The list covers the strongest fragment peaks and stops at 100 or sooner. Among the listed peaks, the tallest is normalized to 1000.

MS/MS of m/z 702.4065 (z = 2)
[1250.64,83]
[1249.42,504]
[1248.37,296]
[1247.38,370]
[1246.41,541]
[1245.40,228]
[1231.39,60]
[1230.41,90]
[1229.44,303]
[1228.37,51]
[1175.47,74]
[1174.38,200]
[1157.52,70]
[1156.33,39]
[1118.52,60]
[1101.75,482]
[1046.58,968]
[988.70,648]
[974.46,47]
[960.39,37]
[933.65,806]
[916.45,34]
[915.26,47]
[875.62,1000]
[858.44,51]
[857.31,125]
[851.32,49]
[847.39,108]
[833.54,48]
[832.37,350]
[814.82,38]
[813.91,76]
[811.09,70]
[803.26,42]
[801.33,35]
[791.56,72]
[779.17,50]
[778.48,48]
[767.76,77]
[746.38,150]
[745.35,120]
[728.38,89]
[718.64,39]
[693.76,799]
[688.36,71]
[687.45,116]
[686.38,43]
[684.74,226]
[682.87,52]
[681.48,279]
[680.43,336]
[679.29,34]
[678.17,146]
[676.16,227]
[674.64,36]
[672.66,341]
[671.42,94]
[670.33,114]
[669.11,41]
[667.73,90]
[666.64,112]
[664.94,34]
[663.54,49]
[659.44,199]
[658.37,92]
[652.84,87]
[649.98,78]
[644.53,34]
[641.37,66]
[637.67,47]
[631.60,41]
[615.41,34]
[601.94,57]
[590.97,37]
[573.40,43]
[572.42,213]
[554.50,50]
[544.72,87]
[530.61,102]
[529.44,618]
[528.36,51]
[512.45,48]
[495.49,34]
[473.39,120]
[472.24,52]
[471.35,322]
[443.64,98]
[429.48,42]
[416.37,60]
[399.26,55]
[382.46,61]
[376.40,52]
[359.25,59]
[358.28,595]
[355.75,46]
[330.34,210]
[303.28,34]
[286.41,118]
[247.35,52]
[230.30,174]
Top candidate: [TMT6plex]-QLTSSELLQR
Estimated probability: 99%
Modified residues: a TMT 6/10/11-plex tag on the N-terminus | Chemical formula: C57[13C]4H107N16[15N]O20 | Backbone bonds with an ion: 8 of 9 | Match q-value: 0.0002 | Protein's organism: Homo sapiens | Observed mass: 1402.798 Da | Residues whose order the peaks leave open: Q9-R10
Fragment ions: y2+ at 303.28; y3+ at 416.37; y4+ at 529.44; y5+ at 658.37; y6+ at 745.35; y7+ at 832.37; y8+ at 933.65; y9+ at 1046.58; b1+ at 358.28; b2+ at 471.35; b3+ at 572.42; b4+ at 659.44; b5+ at 746.38; b6+ at 875.62; b7+ at 988.70; b8+ at 1101.75; y3-NH3+ at 399.26; y4-NH3+ at 512.45; b3-H2O+ at 554.50; a1+ at 330.34; a4+ at 631.60; b5-H2O+ or y6-NH3+ at 728.38; precursor-H2O++ at 693.76; b1+ M+1 at 359.25; b2+ M+1 at 472.24; y4+ M+1 at 530.61; b3+ M+1 at 573.40; y7+ M+1 at 833.54

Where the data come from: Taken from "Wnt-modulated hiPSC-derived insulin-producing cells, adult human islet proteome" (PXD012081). The sample is from Homo sapiens. The sample: run type: fraction series; material: hiPSC-derived pancreatic endocrine cells and adult pancreatic islets (mixed in TMT pool); extract: basic pH reversed-phase peptide fraction. enzyme=trypsin. The measurements used Orbitrap Fusion as the mass spectrometer and CID for fragmentation. Fragment masses are of low resolution, good to about 0.5 m/z.